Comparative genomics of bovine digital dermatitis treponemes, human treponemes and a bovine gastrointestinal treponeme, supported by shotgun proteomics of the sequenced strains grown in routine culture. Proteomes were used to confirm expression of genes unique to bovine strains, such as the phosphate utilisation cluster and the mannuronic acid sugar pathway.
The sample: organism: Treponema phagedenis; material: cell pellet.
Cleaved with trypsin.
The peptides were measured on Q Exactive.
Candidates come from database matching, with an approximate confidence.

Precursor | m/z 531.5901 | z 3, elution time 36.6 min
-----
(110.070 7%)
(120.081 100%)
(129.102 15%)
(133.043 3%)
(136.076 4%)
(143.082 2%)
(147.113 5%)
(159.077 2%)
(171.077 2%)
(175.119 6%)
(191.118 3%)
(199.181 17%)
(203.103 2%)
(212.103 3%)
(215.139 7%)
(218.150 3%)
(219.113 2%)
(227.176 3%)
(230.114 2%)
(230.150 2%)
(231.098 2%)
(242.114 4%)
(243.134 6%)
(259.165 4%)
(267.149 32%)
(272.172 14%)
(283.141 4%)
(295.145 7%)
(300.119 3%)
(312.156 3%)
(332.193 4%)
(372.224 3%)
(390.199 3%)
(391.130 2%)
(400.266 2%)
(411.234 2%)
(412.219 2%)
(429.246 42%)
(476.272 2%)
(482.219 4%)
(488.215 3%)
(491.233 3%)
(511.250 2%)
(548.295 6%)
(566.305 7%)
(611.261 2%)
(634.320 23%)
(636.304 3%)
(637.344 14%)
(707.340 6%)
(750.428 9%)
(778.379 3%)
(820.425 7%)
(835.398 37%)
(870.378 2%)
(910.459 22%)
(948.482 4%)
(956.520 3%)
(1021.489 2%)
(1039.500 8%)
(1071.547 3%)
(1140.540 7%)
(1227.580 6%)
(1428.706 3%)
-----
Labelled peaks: y1+ +K (147.113), y2+ +A (218.150), y3+ +N (332.193), y4+ +P (429.246), y5+ +H (566.305), y6+ +A (637.344), y7+ +I (750.428), y8+ +C[Carbamidomethyl] (910.459), y9+ +E (1039.500), y10+ +T (1140.540), y11+ +S (1227.580), b2+ +FF (295.145), y1-H2O+ (129.102), y4-H2O+ (411.234), y4-NH3+ (412.219), y9-H2O+ (1021.489), y9-H2O++ (511.250), a2+ (267.149), internal AS (159.077), internal FA-CO (191.118), internal TE-CO (203.103), internal PN (212.103), internal FA (219.113), internal TE (231.098), internal PNA (283.141), internal TEC[Carbamidomethyl] (391.130), internal C[Carbamidomethyl]IAH (482.219), immonium H (110.070), immonium F (120.081), immonium C(cam) (133.043)
ID: FFASTEC[Carbamidomethyl]IAHPNAK
Confidence: 99%
Formula: C71H105N19O21S
Bonds covered: 12 of 13
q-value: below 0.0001
From protein: Putative enoyl-(Acyl-carrier-protein) reductase II (TPHV1_40099, A0A0B7H0Y7)
Location: 194-207
Residues whose order the peaks leave open: none